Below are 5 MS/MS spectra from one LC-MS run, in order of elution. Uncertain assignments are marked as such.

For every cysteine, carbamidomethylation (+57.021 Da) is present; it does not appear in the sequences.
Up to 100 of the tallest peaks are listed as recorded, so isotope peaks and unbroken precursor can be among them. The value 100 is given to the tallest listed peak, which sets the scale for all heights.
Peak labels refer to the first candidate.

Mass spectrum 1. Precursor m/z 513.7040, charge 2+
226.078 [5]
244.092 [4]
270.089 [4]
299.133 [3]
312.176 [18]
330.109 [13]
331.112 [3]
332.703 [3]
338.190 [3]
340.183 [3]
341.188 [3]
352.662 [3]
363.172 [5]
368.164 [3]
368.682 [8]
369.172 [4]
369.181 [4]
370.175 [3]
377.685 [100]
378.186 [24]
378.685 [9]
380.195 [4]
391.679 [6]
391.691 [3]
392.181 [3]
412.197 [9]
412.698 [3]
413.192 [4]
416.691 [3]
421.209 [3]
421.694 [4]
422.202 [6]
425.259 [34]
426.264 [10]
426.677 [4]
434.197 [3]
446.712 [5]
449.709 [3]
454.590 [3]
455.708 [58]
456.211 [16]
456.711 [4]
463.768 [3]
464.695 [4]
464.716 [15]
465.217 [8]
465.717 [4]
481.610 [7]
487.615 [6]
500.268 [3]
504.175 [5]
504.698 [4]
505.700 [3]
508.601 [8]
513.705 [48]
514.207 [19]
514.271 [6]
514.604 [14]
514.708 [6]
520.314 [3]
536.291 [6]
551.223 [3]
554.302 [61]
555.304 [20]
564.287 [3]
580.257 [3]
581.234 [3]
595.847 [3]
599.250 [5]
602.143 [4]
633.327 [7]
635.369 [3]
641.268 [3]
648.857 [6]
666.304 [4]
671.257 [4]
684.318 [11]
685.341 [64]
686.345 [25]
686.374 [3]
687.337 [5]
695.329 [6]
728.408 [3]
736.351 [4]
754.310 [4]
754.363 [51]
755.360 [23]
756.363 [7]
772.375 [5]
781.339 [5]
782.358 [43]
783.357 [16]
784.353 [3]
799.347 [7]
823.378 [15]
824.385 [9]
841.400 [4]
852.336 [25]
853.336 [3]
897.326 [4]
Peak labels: 312.176 y_2; 425.259 y_3; 554.302 y_4; 685.341 y_5; 852.336 y_6; 426.677 y_6^2+; 536.291 y_4-H2O; 754.363 y_6-H3PO4; 377.685 y_6-H3PO4^2+; 841.400 y_7-H3PO4; 244.092 b_3-H3PO4; 504.175 b_5-H3PO4; 754.310 b_7-H3PO4; 464.716 parent-H3PO4^2+; 504.698 parent-H2O^2+; 513.705 parent^2+; 378.186 y_6-H3PO4^2+ isotope; 378.685 y_6-H3PO4^2+ 2nd isotope; 426.264 y_3 isotope; 465.217 parent-H3PO4^2+ isotope; 465.717 parent-H3PO4^2+ 2nd isotope; 514.207 parent^2+ isotope; 514.708 parent^2+ 2nd isotope; 555.304 y_4 isotope; 686.345 y_5 isotope; 755.360 y_6-H3PO4 isotope; 756.363 y_6-H3PO4 2nd isotope; 853.336 y_6 isotope
Top hit: SSS[+79.9663]MELHR
Estimated confidence: 99%
Error: -6.5 ppm; Order not shown by the fragments: H7-R8

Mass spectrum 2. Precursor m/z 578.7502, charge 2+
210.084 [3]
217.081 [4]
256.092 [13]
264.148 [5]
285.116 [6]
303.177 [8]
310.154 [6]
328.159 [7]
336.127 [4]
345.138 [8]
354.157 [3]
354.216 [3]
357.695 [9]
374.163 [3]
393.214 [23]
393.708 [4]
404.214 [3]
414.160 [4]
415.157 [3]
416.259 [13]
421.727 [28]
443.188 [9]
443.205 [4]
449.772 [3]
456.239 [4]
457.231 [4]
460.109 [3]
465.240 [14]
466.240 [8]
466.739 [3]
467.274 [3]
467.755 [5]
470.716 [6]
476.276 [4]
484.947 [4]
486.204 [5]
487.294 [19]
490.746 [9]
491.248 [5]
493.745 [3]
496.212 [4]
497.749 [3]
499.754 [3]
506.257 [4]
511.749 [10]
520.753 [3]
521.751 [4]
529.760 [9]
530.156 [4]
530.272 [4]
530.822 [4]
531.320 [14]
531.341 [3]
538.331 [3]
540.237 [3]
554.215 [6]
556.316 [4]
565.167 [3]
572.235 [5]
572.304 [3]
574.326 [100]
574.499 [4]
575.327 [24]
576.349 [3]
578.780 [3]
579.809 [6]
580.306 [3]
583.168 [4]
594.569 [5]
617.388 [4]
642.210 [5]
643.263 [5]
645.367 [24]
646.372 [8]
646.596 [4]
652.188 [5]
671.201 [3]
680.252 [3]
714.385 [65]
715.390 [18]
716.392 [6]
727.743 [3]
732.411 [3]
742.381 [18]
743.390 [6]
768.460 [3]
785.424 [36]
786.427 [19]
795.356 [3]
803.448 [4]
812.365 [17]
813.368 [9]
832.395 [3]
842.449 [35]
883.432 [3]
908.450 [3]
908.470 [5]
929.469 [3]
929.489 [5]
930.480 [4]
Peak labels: 303.177 y_2; 416.259 y_3; 487.294 y_4; 574.326 y_5; 645.367 y_6; 812.365 y_7; 470.716 y_9^2+; 217.081 b_2; 345.138 b_4; 583.168 b_6; 556.316 y_5-H2O; 714.385 y_7-H3PO4; 357.695 y_7-H3PO4^2+; 785.424 y_8-H3PO4; 393.214 y_8-H3PO4^2+; 842.449 y_9-H3PO4; 421.727 y_9-H3PO4^2+; 929.489 y_10-H3PO4; 465.240 y_10-H3PO4^2+; 256.092 b_3-H2O; 414.160 b_5-H3PO4; 565.167 b_6-H2O; 572.235 b_7-H3PO4; 652.188 b_7-H2O; 643.263 b_8-H3PO4; 529.760 parent-H3PO4^2+; 575.327 y_5 isotope; 646.372 y_6 isotope; 715.390 y_7-H3PO4 isotope; 716.392 y_7-H3PO4 2nd isotope; 786.427 y_8-H3PO4 isotope; 813.368 y_7 isotope
Top hit: [+42.0106]-SSGAS[+79.9663]ASALQR
Estimated confidence: 99%
Error: -5.4 ppm; Order not shown by the fragments: S1-S2, G3-A4, Q10-R11

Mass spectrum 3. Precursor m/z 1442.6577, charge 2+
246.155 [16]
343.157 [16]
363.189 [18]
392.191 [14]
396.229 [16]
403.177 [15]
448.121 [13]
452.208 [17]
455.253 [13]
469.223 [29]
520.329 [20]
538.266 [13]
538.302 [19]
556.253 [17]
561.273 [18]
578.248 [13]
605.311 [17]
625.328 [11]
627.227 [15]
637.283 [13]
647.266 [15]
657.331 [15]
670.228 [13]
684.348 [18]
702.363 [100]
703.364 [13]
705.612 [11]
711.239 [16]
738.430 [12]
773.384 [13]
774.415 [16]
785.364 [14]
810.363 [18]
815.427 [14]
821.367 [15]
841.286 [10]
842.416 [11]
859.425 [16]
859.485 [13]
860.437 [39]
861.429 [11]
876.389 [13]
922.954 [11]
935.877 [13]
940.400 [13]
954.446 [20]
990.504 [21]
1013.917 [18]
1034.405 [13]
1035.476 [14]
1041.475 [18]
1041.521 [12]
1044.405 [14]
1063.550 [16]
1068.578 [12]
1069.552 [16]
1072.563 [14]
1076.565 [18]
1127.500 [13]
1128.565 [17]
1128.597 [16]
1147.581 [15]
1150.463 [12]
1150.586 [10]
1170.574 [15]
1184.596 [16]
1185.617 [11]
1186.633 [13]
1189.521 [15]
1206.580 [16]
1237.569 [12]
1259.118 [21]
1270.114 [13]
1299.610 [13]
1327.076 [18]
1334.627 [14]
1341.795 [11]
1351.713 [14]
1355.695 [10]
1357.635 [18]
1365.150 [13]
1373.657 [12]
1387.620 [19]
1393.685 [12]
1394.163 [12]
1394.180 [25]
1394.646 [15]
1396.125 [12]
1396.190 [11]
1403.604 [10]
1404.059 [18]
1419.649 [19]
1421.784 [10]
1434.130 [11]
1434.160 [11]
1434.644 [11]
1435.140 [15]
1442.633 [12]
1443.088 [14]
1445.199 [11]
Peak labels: 363.189 y_3; 605.311 y_5; 702.363 y_6; 860.437 y_8; 1184.596 y_12; 684.348 y_6-H2O; 842.416 y_8-H2O; 954.446 b_9-H3PO4; 1034.405 b_9-H2O; 1393.685 parent-H3PO4^2+; 1434.160 parent-NH3^2+; 703.364 y_6 isotope; 1394.180 parent-H3PO4^2+ isotope
Top hit: S[+79.9663]EEETSPLVTHQNPAGPVASAPELESK
Estimated confidence: 55%

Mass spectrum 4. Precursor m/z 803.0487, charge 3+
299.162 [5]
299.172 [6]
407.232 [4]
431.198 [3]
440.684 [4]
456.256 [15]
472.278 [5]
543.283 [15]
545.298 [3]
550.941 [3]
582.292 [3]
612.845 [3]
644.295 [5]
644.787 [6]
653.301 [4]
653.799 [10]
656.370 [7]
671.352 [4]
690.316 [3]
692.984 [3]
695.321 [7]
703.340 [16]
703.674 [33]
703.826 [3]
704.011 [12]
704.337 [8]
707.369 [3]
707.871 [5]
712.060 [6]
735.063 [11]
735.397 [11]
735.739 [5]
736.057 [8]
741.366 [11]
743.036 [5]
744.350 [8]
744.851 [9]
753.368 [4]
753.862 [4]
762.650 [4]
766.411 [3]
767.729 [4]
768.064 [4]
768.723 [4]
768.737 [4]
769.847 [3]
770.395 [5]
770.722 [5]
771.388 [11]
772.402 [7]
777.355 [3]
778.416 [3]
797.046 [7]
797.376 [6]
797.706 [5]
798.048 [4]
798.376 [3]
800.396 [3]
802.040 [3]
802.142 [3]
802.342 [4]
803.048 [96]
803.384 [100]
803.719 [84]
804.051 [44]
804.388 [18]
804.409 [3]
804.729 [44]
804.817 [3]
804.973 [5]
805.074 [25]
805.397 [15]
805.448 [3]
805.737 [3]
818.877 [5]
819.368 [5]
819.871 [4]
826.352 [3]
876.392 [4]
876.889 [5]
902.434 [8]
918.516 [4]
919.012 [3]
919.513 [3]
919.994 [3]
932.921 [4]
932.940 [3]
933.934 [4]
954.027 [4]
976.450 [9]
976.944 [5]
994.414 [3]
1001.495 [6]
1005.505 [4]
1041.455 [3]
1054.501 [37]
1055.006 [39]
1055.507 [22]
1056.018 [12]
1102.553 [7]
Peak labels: 456.256 y_4; 543.283 y_5; 656.370 y_6; 771.388 y_7; 902.434 y_8; 1001.495 y_9; 1102.553 y_10; 707.369 y_13^2+; 440.684 b_7^2+; 994.414 b_8; 653.301 b_11^2+; 703.826 b_12^2+; 753.368 b_13^2+; 818.877 b_14^2+; 876.392 b_15^2+; 932.940 b_16^2+; 976.450 b_17^2+; 644.295 b_11-H2O^2+; 644.787 b_11-NH3^2+; 695.321 b_12-NH3^2+; 744.350 b_13-H2O^2+; 744.851 b_13-NH3^2+; 770.395 parent-H3PO4^3+; 797.046 parent-H2O^3+; 803.048 parent^3+; 797.376 parent-H2O^3+ isotope; 797.706 parent-H2O^3+ 2nd isotope; 803.384 parent^3+ isotope; 803.719 parent^3+ 2nd isotope; 804.051 parent^3+ 3rd isotope; 876.889 b_15^2+ isotope; 976.944 b_17^2+ isotope
Top hit: RRGS[+79.9663]DIDNPTLTVMDISPPSR
Estimated confidence: 85%
Error: -5.0 ppm; Order not shown by the fragments: R1-D7, P9-L11, P18-R21

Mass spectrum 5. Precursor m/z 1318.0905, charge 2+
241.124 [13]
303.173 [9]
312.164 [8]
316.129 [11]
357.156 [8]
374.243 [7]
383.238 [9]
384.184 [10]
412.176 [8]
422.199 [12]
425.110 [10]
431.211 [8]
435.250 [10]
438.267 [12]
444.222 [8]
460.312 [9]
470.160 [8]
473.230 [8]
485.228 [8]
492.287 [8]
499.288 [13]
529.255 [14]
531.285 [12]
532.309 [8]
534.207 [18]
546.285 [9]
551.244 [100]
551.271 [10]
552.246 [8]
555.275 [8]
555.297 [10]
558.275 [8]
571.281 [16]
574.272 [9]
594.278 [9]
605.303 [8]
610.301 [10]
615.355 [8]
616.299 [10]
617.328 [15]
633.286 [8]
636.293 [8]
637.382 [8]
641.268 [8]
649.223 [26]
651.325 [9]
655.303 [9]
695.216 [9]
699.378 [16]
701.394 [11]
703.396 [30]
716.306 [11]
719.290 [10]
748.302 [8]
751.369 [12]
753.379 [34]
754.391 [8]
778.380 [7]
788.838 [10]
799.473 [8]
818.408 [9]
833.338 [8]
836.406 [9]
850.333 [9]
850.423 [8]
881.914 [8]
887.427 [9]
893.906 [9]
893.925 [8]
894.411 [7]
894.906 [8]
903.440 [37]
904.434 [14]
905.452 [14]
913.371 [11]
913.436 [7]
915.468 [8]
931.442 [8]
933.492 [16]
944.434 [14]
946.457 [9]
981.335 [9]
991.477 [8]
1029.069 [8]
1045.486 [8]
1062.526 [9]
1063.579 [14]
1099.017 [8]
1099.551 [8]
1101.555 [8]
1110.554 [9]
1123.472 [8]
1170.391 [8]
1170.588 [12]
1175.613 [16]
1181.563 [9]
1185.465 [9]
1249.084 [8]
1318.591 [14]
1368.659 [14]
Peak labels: 303.173 y_2; 546.285 y_5; 617.328 y_6; 931.442 y_9; 1101.555 y_11; 893.925 y_17^2+; 944.434 y_18^2+; 649.223 b_5; 748.302 b_6; 913.436 y_9-H2O; 836.406 y_16-H2O^2+; 422.199 b_4-H3PO4; 551.244 b_5-H3PO4; 751.369 b_7-H3PO4; 552.246 b_5-H3PO4 isotope
Top hit: [-17.0265]-QLS[+79.9663]QEVTPADLECGLEGQAGSVQR
Estimated confidence: 85%
Error: +1.2 ppm; Order not shown by the fragments: Q1-E5, P8-C13, G14-L15, E16-Q18, G20-V22, Q23-R24

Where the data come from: Species of origin: Homo sapiens. Cleavage enzyme: trypsin. Data acquired on autoflex.